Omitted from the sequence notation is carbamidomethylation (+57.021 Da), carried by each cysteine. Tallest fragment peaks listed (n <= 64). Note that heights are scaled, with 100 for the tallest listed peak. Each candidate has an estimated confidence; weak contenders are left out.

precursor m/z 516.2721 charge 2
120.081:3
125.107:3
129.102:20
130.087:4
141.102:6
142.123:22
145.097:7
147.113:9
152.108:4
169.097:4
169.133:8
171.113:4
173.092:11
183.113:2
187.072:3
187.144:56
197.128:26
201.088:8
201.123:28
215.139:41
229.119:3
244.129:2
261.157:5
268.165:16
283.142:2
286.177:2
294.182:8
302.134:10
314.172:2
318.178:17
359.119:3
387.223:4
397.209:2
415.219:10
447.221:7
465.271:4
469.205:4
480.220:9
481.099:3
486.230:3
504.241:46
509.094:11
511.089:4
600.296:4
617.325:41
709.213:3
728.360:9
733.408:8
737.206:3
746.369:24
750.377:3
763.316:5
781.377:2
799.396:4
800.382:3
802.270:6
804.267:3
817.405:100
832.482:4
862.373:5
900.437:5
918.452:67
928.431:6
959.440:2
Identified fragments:
| m/z | ion |
|---|---|
| 147.113 | y1 |
| 261.157 | y2 |
| 318.178 | y3 |
| 447.221 | y4 |
| 504.241 | y5 |
| 617.325 | y6 |
| 746.369 | y7 |
| 817.405 | y8 |
| 918.452 | y9 |
| 215.139 | b2 |
| 286.177 | b3 |
| 415.219 | b4 |
| 129.102 | y1-H2O |
| 130.087 | y1-NH3 |
| 244.129 | y2-NH3 |
| 486.230 | y5-H2O |
| 600.296 | y6-NH3 |
| 728.360 | y7-H2O |
| 799.396 | y8-H2O |
| 800.382 | y8-NH3 |
| 900.437 | y9-H2O |
| 197.128 | b2-H2O |
| 268.165 | b3-H2O |
| 397.209 | b4-H2O |
| 187.144 | a2 |
| 387.223 | a4 |
| 145.097 | TA-CO internal |
| 171.113 | IG internal |
| 173.092 | TA internal |
| 187.072 | GE internal |
| 201.088 | AE internal |
| 302.134 | TAE internal |
| 314.172 | AEI internal |
Sequence: ITAEIGEGNK
Estimated probability: 0.99
Modified residues: none; Elemental formula: C43H74N12O17; Monoisotopic mass: 1030.5295 Da; Mass error: +0.2 ppm; Cleavages seen: 9 of 9; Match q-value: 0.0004; Neutral mass: 1030.530 Da

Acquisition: The digestion used trypsin. Which instrument and fragmentation? orbitrap and HCD.